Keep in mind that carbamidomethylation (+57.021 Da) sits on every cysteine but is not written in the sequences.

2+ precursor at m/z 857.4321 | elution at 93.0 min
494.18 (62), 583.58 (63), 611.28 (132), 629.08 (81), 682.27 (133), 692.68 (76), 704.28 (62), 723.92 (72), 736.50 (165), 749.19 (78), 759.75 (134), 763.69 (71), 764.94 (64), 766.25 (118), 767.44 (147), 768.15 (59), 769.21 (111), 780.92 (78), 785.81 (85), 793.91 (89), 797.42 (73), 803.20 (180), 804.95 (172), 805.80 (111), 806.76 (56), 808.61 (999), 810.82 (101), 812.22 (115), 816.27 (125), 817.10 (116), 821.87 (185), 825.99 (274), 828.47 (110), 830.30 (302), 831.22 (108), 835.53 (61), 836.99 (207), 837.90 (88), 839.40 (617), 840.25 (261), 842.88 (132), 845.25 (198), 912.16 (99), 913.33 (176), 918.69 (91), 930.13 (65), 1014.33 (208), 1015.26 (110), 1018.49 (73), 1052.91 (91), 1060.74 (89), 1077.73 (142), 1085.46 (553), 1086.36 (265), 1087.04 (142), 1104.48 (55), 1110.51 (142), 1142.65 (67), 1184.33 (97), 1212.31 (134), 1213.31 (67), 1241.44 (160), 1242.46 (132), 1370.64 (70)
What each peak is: {"y(9)": 1085.46, "y(9)+i": 1086.36, "y(8)": 1014.33, "y(7)": 913.33, "y(13)²⁺": 736.50, "y(11)": 1241.44, "b(7)-H2O": 682.27, "b(6)-H2O": 611.28, "y(11)+i": 1242.46, "y(6)": 766.25, "y(8)+i": 1015.26, "y(10)": 1184.33, "b(6)": 629.08, "y(6)-NH3": 749.19, "y(12)": 1370.64, "b(9)-H2O": 930.13}
Potential peptides: {"ELTEGVATFYEDVLK": "near certain"}
Mods: none
Monoisotopic mass: 1712.8509 Da
Share of listed intensity explained: 27%
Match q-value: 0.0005
Protein match: AAA+ ATPase domain-containing protein (PMACD_LOCUS3032, A0A821NVF4)
Position in protein: 1385-1399
Measured neutral mass: 1712.850 Da
Order taken from the database: E1-L2, Y10-K15

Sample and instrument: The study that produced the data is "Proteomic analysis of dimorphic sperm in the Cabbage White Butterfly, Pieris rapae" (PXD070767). Sample source (organism): Pieris rapae rapae. Conditions of this sample: health: wild-caught adult male. Proteins were proteolysed with trypsin. Spectra were acquired by CID fragmentation; the instrument was Orbitrap Fusion Lumos. Fragments were measured at unit resolution, so match them within 0.5 m/z.